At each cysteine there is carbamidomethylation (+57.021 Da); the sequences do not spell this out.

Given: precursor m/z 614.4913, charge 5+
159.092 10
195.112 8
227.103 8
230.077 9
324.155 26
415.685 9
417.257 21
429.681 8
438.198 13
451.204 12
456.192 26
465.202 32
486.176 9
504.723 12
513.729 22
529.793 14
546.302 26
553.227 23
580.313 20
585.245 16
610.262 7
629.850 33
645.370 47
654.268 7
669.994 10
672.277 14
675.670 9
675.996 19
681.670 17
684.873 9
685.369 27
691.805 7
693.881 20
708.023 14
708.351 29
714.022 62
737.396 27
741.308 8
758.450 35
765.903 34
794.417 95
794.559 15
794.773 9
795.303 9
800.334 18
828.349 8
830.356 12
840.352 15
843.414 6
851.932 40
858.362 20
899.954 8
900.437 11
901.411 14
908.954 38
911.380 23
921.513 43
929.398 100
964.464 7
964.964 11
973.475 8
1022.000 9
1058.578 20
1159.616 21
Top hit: TSCHVSWAPPENDGGSQVTHYIVEK(gg)R
Probability: 0.99
Formula: C131H198N40O44S | Matched intensity: 85% | Backbone bonds with an ion: 21 of 25 | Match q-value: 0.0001 | Taxon: Mus musculus
Labelled peaks:
159.092 10 = imm(W)
195.112 8 = internal PP
227.103 8 = internal PE
230.077 9 = internal ND
324.155 26 = internal PPE
415.685 9 = ?
417.257 21 = y2
429.681 8 = b7²⁺
438.198 13 = internal PPEN
451.204 12 = ?
456.192 26 = b8-H2O²⁺
465.202 32 = b8²⁺
486.176 9 = b4
504.723 12 = b9-H2O²⁺
513.729 22 = b9²⁺
529.793 14 = y7²⁺
546.302 26 = y3
553.227 23 = internal PPEND
580.313 20 = y8²⁺
585.245 16 = b5
610.262 7 = ?
629.850 33 = y9²⁺
645.370 47 = y4
654.268 7 = b6-H2O
669.994 10 = ?
672.277 14 = b6
675.670 9 = ?
675.996 19 = ?
681.670 17 = y17³⁺
684.873 9 = y10-H2O²⁺
685.369 27 = y10-NH3²⁺
691.805 7 = ?
693.881 20 = y10²⁺
708.023 14 = ?
708.351 29 = ?
714.022 62 = y18³⁺
737.396 27 = y11²⁺
741.308 8 = b13²⁺
758.450 35 = y5
765.903 34 = y12²⁺
794.417 95 = y13²⁺
794.559 15 = ?
794.773 9 = ?
795.303 9 = ?
800.334 18 = ?
828.349 8 = ?
830.356 12 = ?
840.352 15 = b7-H2O
843.414 6 = y14-NH3²⁺
851.932 40 = y14²⁺
858.362 20 = b7
899.954 8 = y15-H2O²⁺
900.437 11 = y15-NH3²⁺
901.411 14 = ?
908.954 38 = y15²⁺
911.380 23 = b8-H2O
921.513 43 = y6
929.398 100 = b8
964.464 7 = y16-H2O²⁺
964.964 11 = y16-NH3²⁺
973.475 8 = y16²⁺
1022.000 9 = y17²⁺
1058.578 20 = y7
1159.616 21 = y8

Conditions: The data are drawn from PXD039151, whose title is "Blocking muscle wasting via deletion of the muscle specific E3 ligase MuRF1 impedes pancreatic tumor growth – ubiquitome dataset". The sample was obtained from Mus musculus. Conditions of this sample: material: tibialis anterior muscle (pooled); extract: diGly (K-ε-GG) ubiquitin remnant peptide enrichment. Peptides were generated by digestion with trypsin. Tandem mass spectra were obtained on Orbitrap Fusion Lumos by means of HCD fragmentation.